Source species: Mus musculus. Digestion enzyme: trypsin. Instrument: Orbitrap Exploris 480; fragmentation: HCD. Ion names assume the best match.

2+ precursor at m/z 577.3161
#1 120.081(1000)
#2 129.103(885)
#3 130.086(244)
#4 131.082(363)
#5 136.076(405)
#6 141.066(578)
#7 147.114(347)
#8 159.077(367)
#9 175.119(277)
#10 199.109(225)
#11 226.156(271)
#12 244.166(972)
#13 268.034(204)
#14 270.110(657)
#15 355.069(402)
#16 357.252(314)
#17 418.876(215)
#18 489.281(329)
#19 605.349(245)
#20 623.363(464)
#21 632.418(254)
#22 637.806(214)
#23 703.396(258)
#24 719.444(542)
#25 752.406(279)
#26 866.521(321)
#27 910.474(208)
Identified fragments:
y1+ +K	147.11
y2+ +P	244.17
y3+ +L	357.25
y5+ +FK	632.42
y6+ +S	719.44
y7+ +F	866.52
b2+ +GT	159.08
b8+	910.47
y1-H2O+	129.10
y1-NH3+	130.09
y2-H2O+	226.16
y8-H2O++	489.28
b2-H2O+	141.07
b3-H2O+	270.11
a2+	131.08
immonium F	120.08
Likeliest peptide: GTEFSFKLPK
Estimated probability: 99%
Calculated mass: 1152.6179 Da
Error: -0.2 ppm
Bonds covered: 7 of 9
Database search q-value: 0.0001
Observed mass: 1152.618 Da